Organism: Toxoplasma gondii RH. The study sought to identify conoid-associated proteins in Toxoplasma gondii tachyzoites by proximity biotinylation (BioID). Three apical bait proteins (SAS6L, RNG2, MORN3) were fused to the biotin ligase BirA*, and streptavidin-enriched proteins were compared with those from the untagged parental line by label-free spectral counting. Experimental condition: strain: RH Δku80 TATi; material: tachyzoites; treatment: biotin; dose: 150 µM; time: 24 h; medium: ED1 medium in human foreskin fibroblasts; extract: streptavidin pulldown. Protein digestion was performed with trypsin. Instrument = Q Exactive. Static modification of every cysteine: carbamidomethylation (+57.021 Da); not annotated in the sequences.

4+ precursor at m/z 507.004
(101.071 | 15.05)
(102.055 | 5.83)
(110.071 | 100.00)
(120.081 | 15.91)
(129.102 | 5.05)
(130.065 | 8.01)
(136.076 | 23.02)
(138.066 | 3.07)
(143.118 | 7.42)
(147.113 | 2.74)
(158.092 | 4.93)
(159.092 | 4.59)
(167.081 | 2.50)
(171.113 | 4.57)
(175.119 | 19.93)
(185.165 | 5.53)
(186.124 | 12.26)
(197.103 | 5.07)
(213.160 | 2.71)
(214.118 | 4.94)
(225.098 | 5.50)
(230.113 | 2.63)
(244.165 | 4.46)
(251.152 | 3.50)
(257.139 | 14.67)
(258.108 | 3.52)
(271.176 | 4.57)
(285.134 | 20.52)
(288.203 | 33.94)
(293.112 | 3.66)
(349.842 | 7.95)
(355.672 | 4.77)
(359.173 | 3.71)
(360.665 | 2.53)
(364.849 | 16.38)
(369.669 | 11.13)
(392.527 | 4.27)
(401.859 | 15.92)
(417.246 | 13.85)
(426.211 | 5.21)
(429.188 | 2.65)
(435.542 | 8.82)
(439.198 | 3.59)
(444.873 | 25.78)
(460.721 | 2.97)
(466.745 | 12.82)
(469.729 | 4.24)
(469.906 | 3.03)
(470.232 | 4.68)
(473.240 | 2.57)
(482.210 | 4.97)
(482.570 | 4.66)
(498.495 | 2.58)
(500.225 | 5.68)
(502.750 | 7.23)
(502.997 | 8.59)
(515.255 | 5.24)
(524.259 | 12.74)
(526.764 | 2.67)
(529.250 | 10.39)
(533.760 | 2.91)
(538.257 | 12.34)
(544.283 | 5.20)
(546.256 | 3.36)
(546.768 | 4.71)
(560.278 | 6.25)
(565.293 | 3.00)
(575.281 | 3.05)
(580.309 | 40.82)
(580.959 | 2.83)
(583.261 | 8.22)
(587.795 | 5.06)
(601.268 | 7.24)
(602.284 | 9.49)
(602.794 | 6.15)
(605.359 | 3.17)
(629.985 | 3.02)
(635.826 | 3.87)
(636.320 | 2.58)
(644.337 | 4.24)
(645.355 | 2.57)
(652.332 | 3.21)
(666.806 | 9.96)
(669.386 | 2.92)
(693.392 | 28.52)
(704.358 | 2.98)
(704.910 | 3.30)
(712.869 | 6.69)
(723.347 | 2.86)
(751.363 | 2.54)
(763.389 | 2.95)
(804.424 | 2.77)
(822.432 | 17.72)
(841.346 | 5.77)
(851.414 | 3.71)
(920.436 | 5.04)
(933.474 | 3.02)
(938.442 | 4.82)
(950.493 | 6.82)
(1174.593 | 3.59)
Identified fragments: y1 175.12 | y2 288.20 | y3 417.25 | y4 580.31 | y5 693.39 | y6 822.43 | y7 950.49 | y8^2 544.28 | y9 1174.59 | y9^2 587.80 | y10^2 644.34 | y11^2 712.87 | y12^2 763.39 | y15^3 580.96 | y16^3 629.99 | b2 285.13 | b4 429.19 | b5 500.23 | b6 601.27 | b7^2 369.67 | b8 851.41 | b8^2 426.21 | b9 938.44 | b9^2 469.73 | b10^2 538.26 | b10^3 359.17 | b11^2 602.28 | b11^3 401.86 | b12^2 666.81 | b12^3 444.87 | b13^2 723.35 | b13^3 482.57 | y1-17 158.09 | y2-17 271.18 | y6-18 804.42 | y7-17 933.47 | y7-18^2 466.75 | y10-17^2 635.83 | y11-17^2 704.36 | b5-18 482.21 | b6-18 583.26 | b7-18^2 360.67 | b9-18 920.44 | b9-18^2 460.72 | b10-18^2 529.25 | a2 257.14 | precursor-17^4 502.75 | internal-SH-28 197.10 | internal-SH 225.10 | internal-QE-28 230.11 | internal-HL 251.15 | internal-QE 258.11 | internal-YE 293.11 | Imm-Q 101.07 | Imm-E 102.06 | Imm-H 110.07 | Imm-F 120.08 | Imm-Y 136.08 | b9^2 isotope 470.23 | precursor-17^4 isotope 503.00
Likeliest peptide: HFGSATHLSHQELYELR [very high]
Modifications: none | Elemental formula: C90H133N27O27 | Monoisotopic mass: 2023.9864 Da | Explained intensity: 76% | Observed mass: 2023.987 Da